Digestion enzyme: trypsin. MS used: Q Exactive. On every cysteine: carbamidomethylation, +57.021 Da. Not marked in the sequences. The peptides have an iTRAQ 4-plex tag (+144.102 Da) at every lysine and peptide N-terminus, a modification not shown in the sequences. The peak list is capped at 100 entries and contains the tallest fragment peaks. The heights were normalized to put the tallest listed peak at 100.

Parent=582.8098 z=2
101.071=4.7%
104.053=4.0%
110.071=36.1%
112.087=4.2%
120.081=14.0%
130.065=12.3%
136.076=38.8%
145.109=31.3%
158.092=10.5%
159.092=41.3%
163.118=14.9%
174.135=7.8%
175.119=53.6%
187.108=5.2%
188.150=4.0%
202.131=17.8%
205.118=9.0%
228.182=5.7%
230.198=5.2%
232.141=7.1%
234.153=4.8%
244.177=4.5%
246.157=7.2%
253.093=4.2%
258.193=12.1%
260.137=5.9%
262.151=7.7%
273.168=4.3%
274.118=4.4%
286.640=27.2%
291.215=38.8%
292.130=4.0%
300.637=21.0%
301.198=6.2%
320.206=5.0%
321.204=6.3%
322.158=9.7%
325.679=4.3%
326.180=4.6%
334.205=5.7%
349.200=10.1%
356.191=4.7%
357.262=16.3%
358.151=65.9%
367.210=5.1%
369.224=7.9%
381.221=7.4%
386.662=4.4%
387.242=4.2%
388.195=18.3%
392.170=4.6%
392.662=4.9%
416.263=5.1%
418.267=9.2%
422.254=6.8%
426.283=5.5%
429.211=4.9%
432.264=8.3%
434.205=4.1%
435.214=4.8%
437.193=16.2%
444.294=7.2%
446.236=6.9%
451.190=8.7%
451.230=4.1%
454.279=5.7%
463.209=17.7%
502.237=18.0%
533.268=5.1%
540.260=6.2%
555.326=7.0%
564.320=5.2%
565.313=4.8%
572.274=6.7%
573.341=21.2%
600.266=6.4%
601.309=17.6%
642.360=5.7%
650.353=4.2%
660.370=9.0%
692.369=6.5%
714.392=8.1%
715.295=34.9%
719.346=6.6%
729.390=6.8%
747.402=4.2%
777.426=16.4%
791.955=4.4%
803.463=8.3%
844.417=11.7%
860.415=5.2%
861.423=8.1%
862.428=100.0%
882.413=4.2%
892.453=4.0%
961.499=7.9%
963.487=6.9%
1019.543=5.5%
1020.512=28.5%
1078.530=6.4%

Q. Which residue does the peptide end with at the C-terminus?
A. Arginine, symbol R.

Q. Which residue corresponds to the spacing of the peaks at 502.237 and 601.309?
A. The two peaks differ by 99.072; this matches valine (V), residue mass 99.068.

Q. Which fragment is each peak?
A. 175.119 y1 +R, 451.230 y3 +FE, 564.320 y4 +I, 777.426 y6 +NV, 892.453 y7 +D, 963.487 y8 +A, 202.131 b1 +G, 273.168 b2 +A, 388.195 b3 +D, 502.237 b4 +N, 601.309 b5 +V, 714.392 b6 +I, 158.092 y1-NH3, 434.205 y3-NH3, 174.135 a1, 112.087 immonium R-NH3, 120.081 immonium F, 145.109 intact tag

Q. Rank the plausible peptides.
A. GADNVIFER (confidence 0.99)

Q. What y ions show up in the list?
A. y1, y3, y4, y6, y7 and y8.

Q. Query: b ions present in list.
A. b1, b2, b3, b4, b5 and b6.

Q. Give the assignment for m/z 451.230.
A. m/z 451.230 is due to y3, that is, the last 3 residues (FER), charge 1+.